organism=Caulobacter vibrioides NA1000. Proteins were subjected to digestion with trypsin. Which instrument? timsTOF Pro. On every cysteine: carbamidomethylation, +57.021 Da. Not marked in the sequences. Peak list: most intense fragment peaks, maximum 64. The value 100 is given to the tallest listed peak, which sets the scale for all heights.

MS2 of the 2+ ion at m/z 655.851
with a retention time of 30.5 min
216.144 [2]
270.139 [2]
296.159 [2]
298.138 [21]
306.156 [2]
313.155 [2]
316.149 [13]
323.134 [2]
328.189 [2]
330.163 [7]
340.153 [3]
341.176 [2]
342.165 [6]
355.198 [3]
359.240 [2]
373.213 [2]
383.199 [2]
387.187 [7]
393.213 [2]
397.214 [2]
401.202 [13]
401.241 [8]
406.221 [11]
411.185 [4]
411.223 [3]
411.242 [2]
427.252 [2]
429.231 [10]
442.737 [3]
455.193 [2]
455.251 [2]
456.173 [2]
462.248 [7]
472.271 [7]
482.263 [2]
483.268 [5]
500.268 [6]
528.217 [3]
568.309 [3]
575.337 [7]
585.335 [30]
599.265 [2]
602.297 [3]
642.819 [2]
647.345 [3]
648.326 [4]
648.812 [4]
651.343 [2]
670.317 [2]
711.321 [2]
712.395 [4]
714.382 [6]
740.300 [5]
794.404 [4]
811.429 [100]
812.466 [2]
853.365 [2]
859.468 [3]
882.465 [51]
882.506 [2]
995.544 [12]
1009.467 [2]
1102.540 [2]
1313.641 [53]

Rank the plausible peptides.
* VSEIAPEPEALR | confident

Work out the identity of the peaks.
b3-H2O 298.138 | b3 316.149 | internal SEI 330.163 | y3 359.240 | y7-H2O++ 397.214 | internal SEIA 401.202 | a4 401.241 | y7++ 406.221 | b4-H2O 411.223 | b4 429.231 | b5-H2O 482.263 | b5 500.268 | y5-NH3 568.309 | y5 585.335 | p-NH3++ 647.345 | y6 714.382 | y7-NH3 794.404 | y7 811.429 | y8 882.465 | y9 995.544